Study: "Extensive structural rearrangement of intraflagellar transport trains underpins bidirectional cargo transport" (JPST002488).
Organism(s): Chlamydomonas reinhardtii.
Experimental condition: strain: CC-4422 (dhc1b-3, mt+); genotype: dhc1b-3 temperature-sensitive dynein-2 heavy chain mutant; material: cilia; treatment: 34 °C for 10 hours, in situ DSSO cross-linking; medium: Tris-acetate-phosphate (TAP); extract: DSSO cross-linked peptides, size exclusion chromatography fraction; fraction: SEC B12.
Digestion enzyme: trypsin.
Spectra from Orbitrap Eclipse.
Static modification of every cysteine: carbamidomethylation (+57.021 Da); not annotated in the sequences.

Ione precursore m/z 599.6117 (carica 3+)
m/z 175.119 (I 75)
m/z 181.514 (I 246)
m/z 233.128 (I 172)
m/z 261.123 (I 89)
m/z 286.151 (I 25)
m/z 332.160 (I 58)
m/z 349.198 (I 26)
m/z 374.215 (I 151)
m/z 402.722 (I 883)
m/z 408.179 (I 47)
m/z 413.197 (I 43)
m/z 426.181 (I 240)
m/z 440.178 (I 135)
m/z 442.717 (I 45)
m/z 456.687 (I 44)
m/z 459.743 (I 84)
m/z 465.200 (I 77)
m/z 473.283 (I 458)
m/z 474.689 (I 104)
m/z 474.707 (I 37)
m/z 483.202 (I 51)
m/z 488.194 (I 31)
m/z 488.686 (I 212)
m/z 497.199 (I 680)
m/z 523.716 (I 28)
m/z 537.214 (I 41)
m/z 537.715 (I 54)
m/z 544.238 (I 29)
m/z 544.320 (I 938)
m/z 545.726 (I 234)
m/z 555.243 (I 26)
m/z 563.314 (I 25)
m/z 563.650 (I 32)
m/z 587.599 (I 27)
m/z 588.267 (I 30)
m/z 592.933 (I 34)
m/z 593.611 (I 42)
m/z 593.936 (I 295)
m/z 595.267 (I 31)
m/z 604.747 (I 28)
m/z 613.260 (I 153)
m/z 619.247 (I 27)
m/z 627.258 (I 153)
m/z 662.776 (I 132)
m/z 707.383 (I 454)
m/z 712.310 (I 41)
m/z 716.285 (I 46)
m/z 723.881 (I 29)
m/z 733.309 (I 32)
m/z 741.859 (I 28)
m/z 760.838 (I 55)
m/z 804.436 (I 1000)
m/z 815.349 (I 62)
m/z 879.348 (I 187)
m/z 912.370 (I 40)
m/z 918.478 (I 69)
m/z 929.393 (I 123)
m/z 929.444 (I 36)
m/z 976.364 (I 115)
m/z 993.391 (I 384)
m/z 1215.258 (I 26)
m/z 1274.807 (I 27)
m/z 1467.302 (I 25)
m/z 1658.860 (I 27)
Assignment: KM(ox)HMDGYNPYAVAQR - 0.95; or KMHM(ox)DGYNPYAVAQR - 0.05
The doubt is over which residue is modified.
Formula: C77H117N23O23S2 | Theoretical neutral mass: 1795.8134 Da | Precursor mass error: -0.1 ppm | Cleavages seen: 10 of 14 | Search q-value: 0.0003 | Source protein: Uncharacterized protein (CHLRE_17g700200v5, A0A2K3CNV7) | Neutral mass: 1795.813 Da
Peak identities for the leading candidate: 175.119: y1, 233.128: PY-CO internal, 261.123: PY internal, 286.151: y2-NH3, 332.160: PYA internal, 349.198: b3-CH4SO, 374.215: y3, 402.722: y7^2, 413.197: b3, 440.178: b7^2, 459.743: y8^2, 473.283: y4, 488.194: b8-H2O^2, 488.686: b8-NH3^2, 497.199: b8^2, 537.214: b9-NH3^2, 537.715: b9-NH3^2 M+1, 544.238: b4, 544.320: y5, 545.726: b9^2, 593.611: precursor-H2O^3, 593.936: precursor-NH3^3, 595.267: b5-CH4SO, 627.258: b10^2, 662.776: b11^2, 707.383: y6, 712.310: b12^2, 716.285: b6, 804.436: y7, 815.349: b7-CH4SO, 879.348: b7, 918.478: y8, 929.393: b8-CH4SO, 976.364: b8-NH3, 993.391: b8